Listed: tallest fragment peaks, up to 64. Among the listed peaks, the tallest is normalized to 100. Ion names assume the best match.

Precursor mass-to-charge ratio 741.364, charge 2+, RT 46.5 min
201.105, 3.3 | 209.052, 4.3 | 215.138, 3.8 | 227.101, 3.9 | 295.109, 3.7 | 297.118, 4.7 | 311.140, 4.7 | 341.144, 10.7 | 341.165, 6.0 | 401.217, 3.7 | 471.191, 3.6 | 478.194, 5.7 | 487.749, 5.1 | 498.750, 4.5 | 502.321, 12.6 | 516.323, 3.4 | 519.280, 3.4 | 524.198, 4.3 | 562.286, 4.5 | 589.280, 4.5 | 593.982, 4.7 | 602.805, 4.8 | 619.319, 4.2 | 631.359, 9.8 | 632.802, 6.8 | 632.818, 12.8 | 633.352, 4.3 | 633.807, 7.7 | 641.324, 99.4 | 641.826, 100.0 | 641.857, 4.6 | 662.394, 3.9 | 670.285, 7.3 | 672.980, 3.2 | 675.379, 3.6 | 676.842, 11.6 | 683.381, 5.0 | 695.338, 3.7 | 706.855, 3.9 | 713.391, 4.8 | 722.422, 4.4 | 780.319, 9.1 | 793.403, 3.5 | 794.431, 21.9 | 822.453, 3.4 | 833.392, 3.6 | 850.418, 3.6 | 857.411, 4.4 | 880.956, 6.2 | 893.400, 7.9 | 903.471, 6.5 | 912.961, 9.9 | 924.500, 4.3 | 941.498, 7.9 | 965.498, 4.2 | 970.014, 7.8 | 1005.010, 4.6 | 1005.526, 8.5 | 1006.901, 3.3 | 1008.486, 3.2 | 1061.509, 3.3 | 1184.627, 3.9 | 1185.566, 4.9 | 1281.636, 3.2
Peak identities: 341.14 = int PEN | 502.32 = y4 | 519.28 = int YEIL | 524.20 = b5-NH3 | 631.36 = y5 | 632.80 = y10-NH3 2+ | 641.32 = y10 2+ | 641.83 = y10 2+ 13C | 670.29 = b6-H2O | 676.84 = y11 2+ | 780.32 = int PENFYE | 794.43 = y6 | 941.50 = y7 | 1281.64 = y10
Match: EAPENFYEILEK (0.99)
Mods: none | Elemental formula: C68H100N14O23 | Monoisotopic mass: 1480.7086 Da | Matched intensity: 56% | Bonds covered: 6 of 11 | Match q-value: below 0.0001 | Organism: Homo sapiens | Measured neutral mass: 1480.713 Da | Residues the ladder does not order: P3-N5, I9-K12

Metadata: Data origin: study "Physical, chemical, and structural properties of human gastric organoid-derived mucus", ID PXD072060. The study's record names Homo sapiens and Sus scrofa domesticus. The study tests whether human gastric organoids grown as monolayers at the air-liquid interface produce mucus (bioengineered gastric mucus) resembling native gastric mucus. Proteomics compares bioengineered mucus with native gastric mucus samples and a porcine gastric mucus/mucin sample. Protease: trypsin. Instrument | Bruker Daltonics timsTOF series.